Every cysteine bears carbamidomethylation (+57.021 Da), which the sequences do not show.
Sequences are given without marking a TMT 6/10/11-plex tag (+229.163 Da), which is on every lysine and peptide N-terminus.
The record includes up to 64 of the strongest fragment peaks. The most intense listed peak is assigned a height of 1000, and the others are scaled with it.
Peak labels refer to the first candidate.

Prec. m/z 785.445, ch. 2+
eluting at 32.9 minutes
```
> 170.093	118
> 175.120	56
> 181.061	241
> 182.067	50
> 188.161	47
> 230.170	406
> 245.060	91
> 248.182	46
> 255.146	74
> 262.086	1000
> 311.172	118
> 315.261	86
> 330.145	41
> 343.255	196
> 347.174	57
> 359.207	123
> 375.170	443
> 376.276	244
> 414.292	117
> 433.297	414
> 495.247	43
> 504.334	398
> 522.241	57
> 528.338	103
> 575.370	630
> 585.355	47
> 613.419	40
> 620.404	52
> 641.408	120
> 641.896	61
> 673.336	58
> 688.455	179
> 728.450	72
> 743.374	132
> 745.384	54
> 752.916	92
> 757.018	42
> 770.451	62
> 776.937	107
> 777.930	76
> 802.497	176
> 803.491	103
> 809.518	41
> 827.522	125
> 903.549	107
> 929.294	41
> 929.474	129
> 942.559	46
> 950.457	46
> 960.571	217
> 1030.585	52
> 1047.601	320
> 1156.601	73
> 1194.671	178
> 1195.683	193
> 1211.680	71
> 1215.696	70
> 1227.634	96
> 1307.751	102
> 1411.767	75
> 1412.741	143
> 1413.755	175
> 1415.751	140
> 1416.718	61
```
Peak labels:
ion	m/z
y1	175.120
y3	359.207
y7	743.374
y9	929.474
y11	1156.601
y12	1227.634
b1	343.255
b2	414.292
b3	528.338
b5	728.450
b6	827.522
b10	1211.680
y2-NH3	255.146
b6-H2O	809.518
b10-NH3	1194.671
a1	315.261
prec-NH3(2+)	776.937
cleaved tag	230.170
b10-NH3+i	1195.683
First choice: LANISVPASESPR 0.99
Mods: only the fixed ones; Calculated mass: 1568.8725 Da; Bond coverage: 8 of 12; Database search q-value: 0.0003; From protein: 182 kDa tankyrase-1-binding protein (Tnks1bp1, P58871); Residues: 290-302; Organism: Mus musculus; Residues the ladder does not order: P7-E10, S11-P12

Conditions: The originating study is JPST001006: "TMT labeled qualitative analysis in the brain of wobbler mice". The specimen is from Mus musculus. Conditions of this sample: material: brain; tmt mix: wobbler and wild type; fraction: 12. Enzyme: trypsin. MS instrument: Q Exactive.